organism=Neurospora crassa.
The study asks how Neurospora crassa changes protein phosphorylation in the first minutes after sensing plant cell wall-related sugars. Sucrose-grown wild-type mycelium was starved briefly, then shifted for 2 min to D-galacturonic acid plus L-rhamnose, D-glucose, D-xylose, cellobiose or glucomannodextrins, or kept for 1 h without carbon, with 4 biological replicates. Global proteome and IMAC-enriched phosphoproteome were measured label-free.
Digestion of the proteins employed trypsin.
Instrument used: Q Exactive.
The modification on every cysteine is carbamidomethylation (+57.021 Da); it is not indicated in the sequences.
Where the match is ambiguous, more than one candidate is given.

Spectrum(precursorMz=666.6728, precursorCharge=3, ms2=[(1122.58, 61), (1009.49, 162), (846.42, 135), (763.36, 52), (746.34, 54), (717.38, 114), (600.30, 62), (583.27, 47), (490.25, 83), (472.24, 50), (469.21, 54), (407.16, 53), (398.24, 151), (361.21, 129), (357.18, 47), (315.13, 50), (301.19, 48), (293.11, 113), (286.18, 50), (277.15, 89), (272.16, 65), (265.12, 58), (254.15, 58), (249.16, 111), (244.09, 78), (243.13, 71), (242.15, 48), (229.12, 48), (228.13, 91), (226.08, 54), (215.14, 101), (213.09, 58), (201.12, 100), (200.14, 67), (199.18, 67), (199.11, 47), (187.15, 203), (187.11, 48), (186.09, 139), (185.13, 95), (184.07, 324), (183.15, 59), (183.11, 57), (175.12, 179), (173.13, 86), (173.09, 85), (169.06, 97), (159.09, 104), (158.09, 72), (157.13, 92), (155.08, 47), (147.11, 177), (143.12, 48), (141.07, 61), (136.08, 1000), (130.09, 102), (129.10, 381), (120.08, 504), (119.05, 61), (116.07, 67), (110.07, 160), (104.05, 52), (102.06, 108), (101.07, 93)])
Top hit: ANETALYLLYENLEAE(me)K (0.90)
Formula: C90H140N20O31; Theoretical neutral mass: 1996.9993 Da; Mass error: -1.4 ppm; Bonds covered: 10 of 16; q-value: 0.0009; Organism: Neurospora crassa
Ion assignments: 147.11 (y1), 361.21 (y3), 490.25 (y4), 717.38 (y6), 846.42 (y7), 1009.49 (y8), 186.09 (b2), 315.13 (b3), 600.30 (b6), 763.36 (b7), 129.10 (y1-H2O), 130.09 (y1-NH3), 272.16 (y2-H2O), 472.24 (y4-H2O), 169.06 (b2-NH3), 469.21 (b5-H2O), 583.27 (b6-NH3), 746.34 (b7-NH3), 158.09 (a2), 286.18 (int(TAL)), 357.18 (int(ENL)), 407.16 (int(YEN)), 102.06 (imm(E)), 136.08 (imm(Y))